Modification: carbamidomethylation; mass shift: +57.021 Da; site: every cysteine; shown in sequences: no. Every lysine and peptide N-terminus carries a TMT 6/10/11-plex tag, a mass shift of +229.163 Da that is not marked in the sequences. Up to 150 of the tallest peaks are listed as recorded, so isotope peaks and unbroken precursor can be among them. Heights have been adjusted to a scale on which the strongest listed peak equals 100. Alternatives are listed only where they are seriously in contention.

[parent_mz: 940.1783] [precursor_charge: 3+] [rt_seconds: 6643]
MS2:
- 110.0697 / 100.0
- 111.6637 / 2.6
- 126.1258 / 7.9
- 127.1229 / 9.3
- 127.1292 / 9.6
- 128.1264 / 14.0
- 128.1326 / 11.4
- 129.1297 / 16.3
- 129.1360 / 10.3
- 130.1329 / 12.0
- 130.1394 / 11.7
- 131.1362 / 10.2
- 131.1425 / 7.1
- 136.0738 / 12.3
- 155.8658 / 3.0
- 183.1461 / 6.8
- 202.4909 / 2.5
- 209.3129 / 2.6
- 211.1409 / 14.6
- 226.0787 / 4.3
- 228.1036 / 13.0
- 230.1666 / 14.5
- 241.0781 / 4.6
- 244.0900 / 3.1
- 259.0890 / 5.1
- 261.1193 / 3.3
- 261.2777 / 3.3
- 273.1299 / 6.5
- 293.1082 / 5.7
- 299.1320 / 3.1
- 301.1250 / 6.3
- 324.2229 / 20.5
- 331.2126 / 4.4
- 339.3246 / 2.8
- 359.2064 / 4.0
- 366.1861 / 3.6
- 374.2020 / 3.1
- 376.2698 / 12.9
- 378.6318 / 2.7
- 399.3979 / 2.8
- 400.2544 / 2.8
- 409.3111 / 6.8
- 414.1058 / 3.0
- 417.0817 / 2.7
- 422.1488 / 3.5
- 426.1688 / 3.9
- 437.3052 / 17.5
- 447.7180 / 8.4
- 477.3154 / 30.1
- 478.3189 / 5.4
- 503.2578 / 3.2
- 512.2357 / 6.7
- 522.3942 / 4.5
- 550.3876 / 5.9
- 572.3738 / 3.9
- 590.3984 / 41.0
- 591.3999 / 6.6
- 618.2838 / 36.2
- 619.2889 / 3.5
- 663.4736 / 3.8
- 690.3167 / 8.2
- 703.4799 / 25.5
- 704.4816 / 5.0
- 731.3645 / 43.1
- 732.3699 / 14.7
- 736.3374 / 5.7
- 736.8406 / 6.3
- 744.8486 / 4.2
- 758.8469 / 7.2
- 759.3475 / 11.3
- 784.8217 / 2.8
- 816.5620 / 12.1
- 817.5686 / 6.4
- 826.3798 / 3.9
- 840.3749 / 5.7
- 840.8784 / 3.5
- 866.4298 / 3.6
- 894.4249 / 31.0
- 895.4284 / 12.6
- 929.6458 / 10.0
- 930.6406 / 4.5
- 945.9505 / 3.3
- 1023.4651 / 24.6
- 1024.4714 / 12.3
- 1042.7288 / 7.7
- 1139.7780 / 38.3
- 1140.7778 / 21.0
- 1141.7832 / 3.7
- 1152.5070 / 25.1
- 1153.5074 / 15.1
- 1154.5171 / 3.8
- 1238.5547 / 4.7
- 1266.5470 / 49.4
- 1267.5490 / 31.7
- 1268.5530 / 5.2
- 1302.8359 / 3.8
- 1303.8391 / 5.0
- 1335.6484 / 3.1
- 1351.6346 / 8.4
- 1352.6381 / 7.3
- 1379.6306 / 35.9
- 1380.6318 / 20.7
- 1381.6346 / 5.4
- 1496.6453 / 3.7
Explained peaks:
  110.0697 imm H
  1266.5470 b9
  731.3645 b5
  590.3984 y3
  1139.7780 y8
  618.2838 b4
  1379.6306 b10
  1267.5490 b9 13C
  894.4249 b6
  477.3154 y2
  703.4799 y4
  1152.5070 b8
  1023.4651 b7
  1140.7778 y8 13C
  1380.6318 b10 13C
  324.2229 int. PLL
  437.3052 int. PLLL
  129.1297 reporter
  1153.5074 b8 13C
  732.3699 b5 13C
  211.1409 int. PL
  230.1666 tag ion
  128.1264 reporter
  376.2698 y1
  895.4284 b6 13C
  1024.4714 b7 13C
  136.0738 imm Y
  816.5620 y5
  130.1329 reporter
  130.1394 reporter
  128.1326 reporter
  759.3475 b11++ 13C
  129.1360 reporter
  131.1362 reporter
  929.6458 y6
  127.1292 reporter
  127.1229 reporter
  1351.6346 a10
  126.1258 reporter
  1042.7288 y7
  1352.6381 a10 13C
  758.8469 b11++
  131.1425 reporter
  183.1461 int. PL-CO
  591.3999 y3 13C
  273.1299 int. HY-CO
  817.5686 y5 13C
  301.1250 int. HY
  550.3876 int. PLLLI
  840.3749 b12++
  293.1082 int. YE
  1381.6346 b10 13C2
  478.3189 y2 13C
  1268.5530 b9 13C2
  259.0890 int. EE
  704.4816 y4 13C
  1303.8391 y9 13C
  1238.5547 a9
  241.0781 int. EE-H2O
  331.2126 a1
  226.0787 int. EN-H2O
  359.2064 b1
  663.4736 int. PLLLIL
  1302.8359 y9
  1154.5171 b8 13C2
  1141.7832 y8 13C2
  866.4298 a6
  422.1488 int. YEE
  619.2889 b4 13C
  840.8784 b12++ 13C
  261.1193 int. YP
  503.2578 b3
  244.0900 int. EN
  374.2020 int. YPL
Hits:
- EGSDIYEENLHYPLLLILTK [confident]
Chemical formula: C125[13C]8H210N26[15N]2O38
Calculated monoisotopic mass: 2817.5570 Da
Error: -15.6 ppm
Intensity explained: 89%
Bonds covered: 18 of 19
Protein: Calmodulin-lysine N-methyltransferase (Camkmt, Q3U2J5)
Location: 302-321
Measured neutral mass: 2817.513 Da

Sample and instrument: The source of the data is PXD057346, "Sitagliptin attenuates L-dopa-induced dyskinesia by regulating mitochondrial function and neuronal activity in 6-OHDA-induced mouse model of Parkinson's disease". Sample organism: Mus musculus. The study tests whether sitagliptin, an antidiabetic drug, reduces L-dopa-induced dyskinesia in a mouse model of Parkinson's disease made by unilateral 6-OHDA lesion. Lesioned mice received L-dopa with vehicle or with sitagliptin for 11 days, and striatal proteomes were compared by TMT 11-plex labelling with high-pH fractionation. The sample: run type: fraction series; material: striatum; mixed conditions: vehicle + L-dopa and sitagliptin + L-dopa; fraction: fraction 11. The peptides result from digestion with trypsin. MS2 spectra: HCD, acquired on Orbitrap Exploris 240.